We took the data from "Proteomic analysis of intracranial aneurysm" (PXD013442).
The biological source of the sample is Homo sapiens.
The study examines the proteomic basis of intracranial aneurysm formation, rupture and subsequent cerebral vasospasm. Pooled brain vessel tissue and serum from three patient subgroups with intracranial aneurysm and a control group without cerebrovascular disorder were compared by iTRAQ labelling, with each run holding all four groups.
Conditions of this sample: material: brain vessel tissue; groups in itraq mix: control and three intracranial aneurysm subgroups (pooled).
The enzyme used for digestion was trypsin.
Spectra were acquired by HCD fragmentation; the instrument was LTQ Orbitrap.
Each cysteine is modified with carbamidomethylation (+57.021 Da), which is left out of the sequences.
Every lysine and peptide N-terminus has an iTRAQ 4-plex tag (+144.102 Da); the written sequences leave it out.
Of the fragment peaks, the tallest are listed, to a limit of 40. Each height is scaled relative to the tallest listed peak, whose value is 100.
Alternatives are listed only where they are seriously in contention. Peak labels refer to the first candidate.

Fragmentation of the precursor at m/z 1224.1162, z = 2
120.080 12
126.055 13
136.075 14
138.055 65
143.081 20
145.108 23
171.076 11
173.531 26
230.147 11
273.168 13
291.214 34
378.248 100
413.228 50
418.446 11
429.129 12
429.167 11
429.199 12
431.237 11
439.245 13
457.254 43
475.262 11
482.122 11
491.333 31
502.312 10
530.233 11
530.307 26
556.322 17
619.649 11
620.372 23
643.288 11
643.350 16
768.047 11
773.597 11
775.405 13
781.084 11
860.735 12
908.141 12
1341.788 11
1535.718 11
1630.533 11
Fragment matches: 291.214 y1 | 378.248 y2 | 491.333 y3 | 620.372 y4 | 273.168 b1 | 475.262 b3 | 775.405 b6 | 457.254 b3-H2O | 556.322 b4-H2O | 643.350 b5-H2O | 120.080 F immonium | 136.075 Y immonium | 145.108 intact tag
Peptide call: QTTVSNSQQAYQEAFEISK
Confidence: probable
Could also be: none
Modified residues: only the fixed ones; Elemental formula: C100[13C]6H167N27[15N]2O37; Backbone bonds with an ion: 7 of 18; Protein: 14-3-3 protein beta/alpha (YWHAB, P31946); Protein positions: 141-159; Order not fixed by the main ion series: V4-N6, S7-F15